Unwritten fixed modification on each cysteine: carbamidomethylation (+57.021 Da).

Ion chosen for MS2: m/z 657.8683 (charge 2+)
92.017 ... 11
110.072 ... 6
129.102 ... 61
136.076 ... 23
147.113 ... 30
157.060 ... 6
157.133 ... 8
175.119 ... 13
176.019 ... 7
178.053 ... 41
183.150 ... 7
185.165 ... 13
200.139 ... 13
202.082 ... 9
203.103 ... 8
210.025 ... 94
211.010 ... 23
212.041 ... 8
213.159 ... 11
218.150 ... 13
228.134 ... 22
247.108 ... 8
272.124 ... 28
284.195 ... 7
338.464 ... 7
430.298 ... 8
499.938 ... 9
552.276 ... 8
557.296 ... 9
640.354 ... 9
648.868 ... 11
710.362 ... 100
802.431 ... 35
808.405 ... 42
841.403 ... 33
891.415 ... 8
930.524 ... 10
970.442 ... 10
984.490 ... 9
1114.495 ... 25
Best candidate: EAALKAADDVLAK - 99%
Mods: none | Elemental formula: C57H99N15O20 | Precursor mass error: +2.3 ppm | Bond coverage: 7 of 12 | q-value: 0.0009 | Protein's organism: Pseudomonas aeruginosa | Order not shown by the fragments: E1-A3, A6-D9
Peak annotations:
92.017 ... 11 (none)
110.072 ... 6 (none)
129.102 ... 61 (y1-18)
136.076 ... 23 (none)
147.113 ... 30 (y1)
157.060 ... 6 (none)
157.133 ... 8 (none)
175.119 ... 13 (none)
176.019 ... 7 (none)
178.053 ... 41 (none)
183.150 ... 7 (none)
185.165 ... 13 (none)
200.139 ... 13 (y2-18)
202.082 ... 9 (none)
203.103 ... 8 (none)
210.025 ... 94 (none)
211.010 ... 23 (none)
212.041 ... 8 (none)
213.159 ... 11 (none)
218.150 ... 13 (y2)
228.134 ... 22 (none)
247.108 ... 8 (none)
272.124 ... 28 (b3)
284.195 ... 7 (none)
338.464 ... 7 (none)
430.298 ... 8 (y4)
499.938 ... 9 (none)
552.276 ... 8 (none)
557.296 ... 9 (none)
640.354 ... 9 (none)
648.868 ... 11 (prec-18(2+))
710.362 ... 100 (none)
802.431 ... 35 (y8)
808.405 ... 42 (none)
841.403 ... 33 (none)
891.415 ... 8 (none)
930.524 ... 10 (y9)
970.442 ... 10 (none)
984.490 ... 9 (b10)
1114.495 ... 25 (none)

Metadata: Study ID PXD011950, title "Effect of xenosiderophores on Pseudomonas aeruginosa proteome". The origin of the sample is Pseudomonas aeruginosa PAO1. The sample: strain: PAO1; material: cell lysate; medium: iron-starvation medium. Digestion protease: trypsin. Recorded on Q Exactive.